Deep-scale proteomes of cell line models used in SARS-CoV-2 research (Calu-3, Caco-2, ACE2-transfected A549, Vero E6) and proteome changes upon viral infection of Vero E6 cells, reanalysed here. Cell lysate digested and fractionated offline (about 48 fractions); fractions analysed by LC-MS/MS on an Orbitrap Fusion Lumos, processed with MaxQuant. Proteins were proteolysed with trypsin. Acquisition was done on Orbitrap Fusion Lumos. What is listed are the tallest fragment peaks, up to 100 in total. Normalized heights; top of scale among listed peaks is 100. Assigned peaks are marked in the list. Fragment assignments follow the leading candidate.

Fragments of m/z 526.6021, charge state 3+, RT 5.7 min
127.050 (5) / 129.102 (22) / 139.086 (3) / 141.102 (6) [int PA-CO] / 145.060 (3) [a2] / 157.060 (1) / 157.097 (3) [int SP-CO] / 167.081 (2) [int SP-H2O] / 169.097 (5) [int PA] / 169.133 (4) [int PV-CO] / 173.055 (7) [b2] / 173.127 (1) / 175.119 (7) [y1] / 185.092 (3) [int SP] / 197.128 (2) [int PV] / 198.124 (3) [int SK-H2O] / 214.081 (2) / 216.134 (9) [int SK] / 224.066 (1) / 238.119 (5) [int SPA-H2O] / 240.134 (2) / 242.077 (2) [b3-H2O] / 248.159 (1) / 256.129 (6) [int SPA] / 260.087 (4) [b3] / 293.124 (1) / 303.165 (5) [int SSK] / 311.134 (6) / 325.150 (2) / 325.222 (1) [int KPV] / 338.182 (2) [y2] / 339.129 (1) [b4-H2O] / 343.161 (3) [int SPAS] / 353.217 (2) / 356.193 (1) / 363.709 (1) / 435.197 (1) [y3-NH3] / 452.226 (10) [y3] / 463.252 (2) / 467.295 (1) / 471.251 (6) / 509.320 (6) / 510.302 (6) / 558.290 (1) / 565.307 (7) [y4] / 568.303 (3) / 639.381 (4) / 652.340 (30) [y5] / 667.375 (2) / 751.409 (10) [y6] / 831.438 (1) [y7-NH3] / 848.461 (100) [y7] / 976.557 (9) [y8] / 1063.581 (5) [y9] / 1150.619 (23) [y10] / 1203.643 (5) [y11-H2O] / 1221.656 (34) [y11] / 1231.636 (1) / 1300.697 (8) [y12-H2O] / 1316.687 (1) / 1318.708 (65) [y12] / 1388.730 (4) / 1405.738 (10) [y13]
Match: GDSPASSKPVSINYR
ID confidence: 0.99
Mods: none
Formula: C67H108N20O24
Theoretical neutral mass: 1576.7845 Da
Precursor mass error: -0.0 ppm
Intensity explained: 82%
Backbone bonds with an ion: 13 of 14
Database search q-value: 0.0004
Observed mass: 1576.784 Da
Order taken from the database: G1-D2